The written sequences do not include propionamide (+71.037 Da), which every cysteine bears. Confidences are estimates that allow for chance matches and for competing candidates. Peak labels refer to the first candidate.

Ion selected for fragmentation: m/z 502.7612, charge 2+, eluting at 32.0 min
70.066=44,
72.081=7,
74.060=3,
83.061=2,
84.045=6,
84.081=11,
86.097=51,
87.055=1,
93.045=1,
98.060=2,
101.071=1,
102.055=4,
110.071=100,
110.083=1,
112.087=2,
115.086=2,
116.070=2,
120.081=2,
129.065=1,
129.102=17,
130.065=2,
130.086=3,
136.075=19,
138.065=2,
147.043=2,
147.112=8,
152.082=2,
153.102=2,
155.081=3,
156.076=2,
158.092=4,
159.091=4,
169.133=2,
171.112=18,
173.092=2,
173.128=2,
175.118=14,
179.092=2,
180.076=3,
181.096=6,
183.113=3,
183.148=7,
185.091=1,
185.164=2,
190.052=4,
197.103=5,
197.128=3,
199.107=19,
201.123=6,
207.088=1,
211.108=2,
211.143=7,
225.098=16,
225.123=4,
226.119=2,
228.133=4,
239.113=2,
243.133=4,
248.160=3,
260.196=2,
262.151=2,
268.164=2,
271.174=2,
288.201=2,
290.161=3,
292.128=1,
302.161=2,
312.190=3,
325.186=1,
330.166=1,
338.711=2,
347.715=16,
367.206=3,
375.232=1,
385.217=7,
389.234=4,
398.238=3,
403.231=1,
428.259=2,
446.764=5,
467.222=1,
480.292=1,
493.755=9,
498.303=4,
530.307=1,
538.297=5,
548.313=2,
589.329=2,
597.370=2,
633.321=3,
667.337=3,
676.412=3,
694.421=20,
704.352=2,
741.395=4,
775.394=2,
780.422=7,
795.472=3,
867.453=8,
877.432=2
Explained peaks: y1 = 175.118; y2 = 288.201; y3 = 375.232; y4 = 538.297; y5 = 667.337; y6 = 780.422; y7 = 867.453; b2 = 225.098; b4 = 467.222; y1-NH3 = 158.092; y2-NH3 = 271.174; b2-H2O = 207.088; a2 = 197.103; p-H2O^2 = 493.755; int SL-CO = 173.128; int SL-H2O = 183.113; int SL = 201.123; int LE-H2O = 225.123; int LE = 243.133; int SLE = 330.166; Imm-E-H2O = 84.045; Imm-L/I = 86.097; Imm-E = 102.055; Imm-H = 110.071; Imm-R-NH3 = 112.087; Imm-Y = 136.075
Interpretation: HSLEYSLR
Estimated probability: 0.99
Close rivals: none found
Modifications: none
Calculated mass: 1003.5087 Da
Error: -0.8 ppm
Matched intensity: 46%
Bonds covered: 7 of 7
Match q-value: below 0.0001
Precursor neutral mass: 1003.508 Da
Order not fixed by the main ion series: none
Probably mixed in: IPTPVIHTK [z=2] - y1 = 147.112; b2 = 211.143; y2 = 248.160; b3 = 312.190; y3 = 385.217; y4 = 498.303; y5 = 597.370; y6 = 694.421; y7 = 795.472

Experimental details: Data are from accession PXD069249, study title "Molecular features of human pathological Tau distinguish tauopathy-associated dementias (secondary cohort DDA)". Derived from Homo sapiens. Brain homogenised, sarkosyl-insoluble fraction isolated, FASP digestion with trypsin, C18 desalting; nanoLC (120 min gradient, C18) on Q Exactive, label-free DDA with HCD. The digest was prepared with trypsin. Fragmentation was carried out by HCD, with Q Exactive HF as the instrument.